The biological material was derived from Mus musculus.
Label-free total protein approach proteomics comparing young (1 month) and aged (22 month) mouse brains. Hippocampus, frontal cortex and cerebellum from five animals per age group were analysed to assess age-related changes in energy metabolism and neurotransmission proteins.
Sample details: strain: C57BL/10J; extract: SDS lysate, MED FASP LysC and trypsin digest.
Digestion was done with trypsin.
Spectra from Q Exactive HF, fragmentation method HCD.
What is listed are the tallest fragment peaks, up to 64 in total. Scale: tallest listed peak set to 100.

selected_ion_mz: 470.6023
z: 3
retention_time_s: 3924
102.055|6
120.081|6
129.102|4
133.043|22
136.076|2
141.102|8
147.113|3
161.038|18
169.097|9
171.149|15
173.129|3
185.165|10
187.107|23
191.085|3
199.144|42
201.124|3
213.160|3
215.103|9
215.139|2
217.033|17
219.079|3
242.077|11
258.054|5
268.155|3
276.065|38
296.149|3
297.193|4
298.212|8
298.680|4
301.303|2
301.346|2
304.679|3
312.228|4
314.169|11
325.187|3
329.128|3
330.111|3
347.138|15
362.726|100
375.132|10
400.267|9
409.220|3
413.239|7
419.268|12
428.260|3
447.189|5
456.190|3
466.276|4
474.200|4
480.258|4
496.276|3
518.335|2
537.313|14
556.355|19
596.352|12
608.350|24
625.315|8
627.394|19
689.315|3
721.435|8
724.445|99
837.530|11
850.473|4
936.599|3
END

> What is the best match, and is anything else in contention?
{"GCDVVVIPAGVPRK": "99%"}

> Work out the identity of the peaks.
129.102 (y1-H2O+); 133.043 (a2+); 141.102 (int PA-CO); 147.113 (y1+); 161.038 (b2+); 169.097 (int PA); 171.149 (int VV-CO); 185.165 (int VI-CO); 187.107 (int DV-CO); 199.144 (int VV); 213.160 (int VI); 215.103 (int DV); 258.054 (b3-H2O+); 276.065 (b3+); 298.212 (int VVV); 312.228 (int VVI); 314.169 (int DVV); 325.187 (int PAGV); 347.138 (a4+); 362.726 (y7++); 375.132 (b4+); 400.267 (y3+); 413.239 (int DVVV); 419.268 (y8++); 456.190 (b5-H2O+); 474.200 (b5+); 518.335 (y10++); 556.355 (y5+); 627.394 (y6+); 724.445 (y7+); 837.530 (y8+); 936.599 (y9+)

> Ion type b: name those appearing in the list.
b2, b3, b4 and b5.

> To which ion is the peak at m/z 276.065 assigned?
That peak, m/z 276.065, is b3+: the first 3 residues (GCD), charge 1+.

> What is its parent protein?
Malate dehydrogenase, mitochondrial (Mdh2, P08249), residues 92 to 105.

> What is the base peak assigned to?
For m/z 362.726, the assignment is y7++: the last 7 residues (PAGVPRK), charge 2+.